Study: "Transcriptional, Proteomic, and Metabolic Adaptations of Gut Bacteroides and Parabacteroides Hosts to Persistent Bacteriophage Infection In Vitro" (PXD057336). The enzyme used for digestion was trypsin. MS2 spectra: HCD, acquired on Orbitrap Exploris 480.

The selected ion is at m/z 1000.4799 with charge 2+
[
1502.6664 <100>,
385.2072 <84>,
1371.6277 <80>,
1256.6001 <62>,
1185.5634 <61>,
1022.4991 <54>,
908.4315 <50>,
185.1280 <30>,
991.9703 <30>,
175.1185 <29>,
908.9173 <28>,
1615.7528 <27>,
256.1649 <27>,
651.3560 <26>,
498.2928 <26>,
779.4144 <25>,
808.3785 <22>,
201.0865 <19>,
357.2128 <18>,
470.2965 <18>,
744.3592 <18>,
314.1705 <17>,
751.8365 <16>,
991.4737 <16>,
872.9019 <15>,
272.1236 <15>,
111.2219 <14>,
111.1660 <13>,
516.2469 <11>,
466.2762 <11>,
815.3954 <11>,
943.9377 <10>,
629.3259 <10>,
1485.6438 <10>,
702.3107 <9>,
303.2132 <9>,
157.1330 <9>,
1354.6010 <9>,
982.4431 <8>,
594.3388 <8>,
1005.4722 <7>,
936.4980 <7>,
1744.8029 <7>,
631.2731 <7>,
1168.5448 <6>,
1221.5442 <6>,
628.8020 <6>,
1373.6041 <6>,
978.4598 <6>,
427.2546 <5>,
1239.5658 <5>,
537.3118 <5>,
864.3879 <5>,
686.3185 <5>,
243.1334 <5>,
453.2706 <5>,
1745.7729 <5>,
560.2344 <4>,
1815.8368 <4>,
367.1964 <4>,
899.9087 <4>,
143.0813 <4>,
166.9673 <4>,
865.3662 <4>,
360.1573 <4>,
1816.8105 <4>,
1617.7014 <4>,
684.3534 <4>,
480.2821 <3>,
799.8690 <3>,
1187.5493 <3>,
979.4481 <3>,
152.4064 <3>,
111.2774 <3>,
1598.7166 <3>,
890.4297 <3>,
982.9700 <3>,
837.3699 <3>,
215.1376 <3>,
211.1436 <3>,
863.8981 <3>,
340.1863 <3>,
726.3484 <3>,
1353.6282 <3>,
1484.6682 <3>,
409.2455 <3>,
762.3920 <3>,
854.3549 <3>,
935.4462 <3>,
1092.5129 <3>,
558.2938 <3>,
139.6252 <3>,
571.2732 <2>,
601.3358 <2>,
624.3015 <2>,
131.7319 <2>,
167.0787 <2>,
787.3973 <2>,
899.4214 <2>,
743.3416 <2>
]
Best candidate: LAAEIMDAYNEQGGAYKR
Assignment confidence: firm
Modifications: none
Precursor mass error: -0.8 ppm
Share of listed intensity explained: 81%
Backbone bonds with an ion: 16 of 17
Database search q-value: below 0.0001
Source protein: Small ribosomal subunit protein uS7 (rpsG, A0A3E4IQH7)
Residues: 122-139
Residues the ladder does not order: N10-E11
Fragment assignments:
143.08: int AA
157.13: a2
175.12: y1
185.13: b2
201.09: int AE
215.14: int EI-28
243.13: int EI
256.16: b3
272.12: int AAE
303.21: y2
314.17: int AEI
357.21: a4
360.16: int IMD
367.20: b4-18
385.21: b4
466.28: y3
470.30: a5
480.28: b5-18
498.29: b5
537.31: y4
594.34: y5
601.34: a6
628.80: y11(2+)
629.33: b6
651.36: y6
686.32: y12(2+)
726.35: b7-18
744.36: b7
751.84: y13(2+)
762.39: y7-17
779.41: y7
787.40: a8
799.87: y14-17(2+)
808.38: y14(2+)
815.40: b8
863.90: y15-18(2+)
864.39: y15-17(2+)
872.90: y15(2+)
899.42: y16-18(2+)
899.91: y16-17(2+)
943.94: y17(2+)
978.46: b9
991.47: precursor-18(2+)
991.97: precursor-17(2+)
1005.47: y9-17
1022.50: y9
1168.54: y10-17
1185.56: y10
1221.54: b11
1239.57: y11-17
1256.60: y11
1353.63: y12-18
1354.60: y12-17
1371.63: y12
1484.67: y13-18
1485.64: y13-17
1502.67: y13
1598.72: y14-17
1615.75: y14
1744.80: y15
1815.84: y16